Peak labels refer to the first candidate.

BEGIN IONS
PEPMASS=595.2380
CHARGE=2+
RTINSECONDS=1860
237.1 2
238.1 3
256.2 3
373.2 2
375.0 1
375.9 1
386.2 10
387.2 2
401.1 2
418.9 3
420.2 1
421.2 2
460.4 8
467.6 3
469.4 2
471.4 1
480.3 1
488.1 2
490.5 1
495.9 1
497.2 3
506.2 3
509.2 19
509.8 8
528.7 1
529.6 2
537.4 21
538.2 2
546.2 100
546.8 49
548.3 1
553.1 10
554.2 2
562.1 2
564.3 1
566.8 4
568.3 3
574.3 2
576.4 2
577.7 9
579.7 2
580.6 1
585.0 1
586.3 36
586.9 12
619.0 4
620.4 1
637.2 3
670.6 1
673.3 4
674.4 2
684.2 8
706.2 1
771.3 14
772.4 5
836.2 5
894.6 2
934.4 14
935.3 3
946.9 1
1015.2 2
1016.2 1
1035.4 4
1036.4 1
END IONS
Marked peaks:
* 238.1 = b3-H2O
* 256.2 = b3
* 386.2 = y3
* 387.2 = y3 iso1
* 401.1 = b4-H2O
* 418.9 = y7-H3PO4²⁺
* 467.6 = y7²⁺
* 506.2 = b5
* 509.2 = y8-H2O²⁺
* 546.2 = prec-H3PO4²⁺
* 553.1 = y4
* 554.2 = y4 iso1
* 566.8 = y9²⁺
* 637.2 = b6
* 673.3 = y6-H3PO4
* 674.4 = y6-H3PO4 iso1
* 684.2 = y5
* 771.3 = y6
* 772.4 = y6 iso1
* 836.2 = y7-H3PO4
* 934.4 = y7
* 935.3 = y7 iso1
* 1035.4 = y8
* 1036.4 = y8 iso1
First choice: GPTYSMS[Phospho]PNR
How sure: confident
Modified residues: phosphorylation on S7
Mass error: -1.7 ppm
Cleavages seen: 7 of 9
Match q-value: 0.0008
Precursor neutral mass: 1188.461 Da
Stretches of unproven order: P8-R10

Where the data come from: Material from Mus musculus was analysed. Sample conditions: run type: fraction series; material: testis; extract: phosphopeptides, SCX-IMAC enrichment; fraction: 5. Digestion: trypsin. Instrument used: LTQ Orbitrap. Fragmentation used: CID. Fragment tolerance: 0.5 m/z.